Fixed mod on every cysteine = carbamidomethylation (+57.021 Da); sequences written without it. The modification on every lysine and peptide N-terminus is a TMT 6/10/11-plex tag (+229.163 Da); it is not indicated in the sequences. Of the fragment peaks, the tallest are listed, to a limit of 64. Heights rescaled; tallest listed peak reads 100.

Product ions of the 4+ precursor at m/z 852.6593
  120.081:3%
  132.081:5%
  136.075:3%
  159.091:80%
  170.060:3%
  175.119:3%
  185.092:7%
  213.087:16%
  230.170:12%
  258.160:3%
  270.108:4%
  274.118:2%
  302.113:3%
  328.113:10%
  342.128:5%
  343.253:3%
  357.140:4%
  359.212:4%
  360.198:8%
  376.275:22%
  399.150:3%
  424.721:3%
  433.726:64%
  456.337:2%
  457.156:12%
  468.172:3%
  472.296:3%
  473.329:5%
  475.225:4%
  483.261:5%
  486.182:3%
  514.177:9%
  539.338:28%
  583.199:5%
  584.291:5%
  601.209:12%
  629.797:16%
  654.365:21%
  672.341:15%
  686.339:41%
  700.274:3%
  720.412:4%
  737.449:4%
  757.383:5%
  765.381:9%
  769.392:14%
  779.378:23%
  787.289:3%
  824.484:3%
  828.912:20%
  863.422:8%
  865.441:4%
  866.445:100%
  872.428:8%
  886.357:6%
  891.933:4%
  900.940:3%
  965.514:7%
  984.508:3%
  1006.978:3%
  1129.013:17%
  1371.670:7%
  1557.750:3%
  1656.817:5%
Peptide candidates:
- LLGSHSGCCGIWVSGPDEDWVPDDYK (0.99)
Calculated mass: 3406.6004 Da
Taxon: Oceanidesulfovibrio marinus
Precursor neutral mass: 3406.608 Da
Residues whose order the peaks leave open: G3-H5, G7-G10, P16-D17, E18-D19
Assigned peaks:
mz,ion
376.275,y1
539.338,y2
654.365,y3
769.392,y4
866.445,y5
433.726,y5(2+)
965.514,y6
483.261,y6(2+)
343.253,b1
456.337,b2
737.449,b5
824.484,b6
629.797,b10(2+)
1371.670,b11
686.339,b11(2+)
1557.750,b12
779.378,b12(2+)
1656.817,b13
828.912,b13(2+)
872.428,b14(2+)
900.940,b15(2+)
1006.978,b17(2+)
1129.013,b19(2+)
424.721,y5-18(2+)
863.422,b14-18(2+)
891.933,b15-18(2+)
185.092,int PD-28
213.087,int PD
270.108,int GPD
274.118,int DW-28
302.113,int DW
328.113,int PDD
342.128,int PDE
357.140,int SGPD
399.150,int GPDE
457.156,int PDED
136.075,immonium Y
159.091,immonium W
230.170,cleaved tag

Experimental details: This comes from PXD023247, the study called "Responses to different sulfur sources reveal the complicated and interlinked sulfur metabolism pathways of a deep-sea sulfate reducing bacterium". Sample organism: Oceanidesulfovibrio marinus. Sample conditions: run type: fraction series; strain: CS1; material: cells. The sample was digested using trypsin. Recorded with HCD fragmentation (instrument: Q Exactive Plus).